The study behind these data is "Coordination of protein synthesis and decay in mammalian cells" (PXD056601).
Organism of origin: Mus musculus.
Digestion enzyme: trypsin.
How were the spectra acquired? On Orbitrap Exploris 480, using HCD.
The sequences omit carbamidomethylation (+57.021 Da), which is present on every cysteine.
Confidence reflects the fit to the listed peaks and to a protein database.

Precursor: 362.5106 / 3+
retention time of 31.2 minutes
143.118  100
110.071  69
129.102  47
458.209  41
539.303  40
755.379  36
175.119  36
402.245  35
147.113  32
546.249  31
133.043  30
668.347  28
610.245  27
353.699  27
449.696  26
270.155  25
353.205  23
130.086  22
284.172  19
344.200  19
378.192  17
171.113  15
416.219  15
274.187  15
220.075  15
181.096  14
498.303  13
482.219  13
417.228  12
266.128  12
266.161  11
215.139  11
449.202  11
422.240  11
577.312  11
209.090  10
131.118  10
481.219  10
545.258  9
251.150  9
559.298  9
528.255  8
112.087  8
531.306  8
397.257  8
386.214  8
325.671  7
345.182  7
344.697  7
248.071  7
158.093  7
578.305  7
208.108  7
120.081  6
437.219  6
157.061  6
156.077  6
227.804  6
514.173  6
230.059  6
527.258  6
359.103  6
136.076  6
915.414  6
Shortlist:
1. AVCSEHQVR	99%
Modified residues: only the fixed ones
Precursor mass error: +1.5 ppm
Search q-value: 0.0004
From protein: Thioredoxin domain-containing protein 5 (Txndc5, Q91W90)
Organism: Mus musculus
Specificity: one end was not made by the enzyme
Order taken from the database: A1-V2
Identified fragments:
ion	m/z
immonium H	110.071
immonium R-NH3	112.087
immonium C(cam)	133.043
a2	143.118
y1-NH3	158.093
b2	171.113
y1	175.119
int. CS-CO	220.075
int. CS-H2O	230.059
int. CS	248.071
y4^2	270.155
y2	274.187
y5-H2O^2	325.671
y6^2	378.192
y3	402.245
y7-H2O^2	449.202
y7-NH3^2	449.696
y7^2	458.209
int. CSEH	514.173
y4	539.303
y5	668.347
y6	755.379
y7	915.414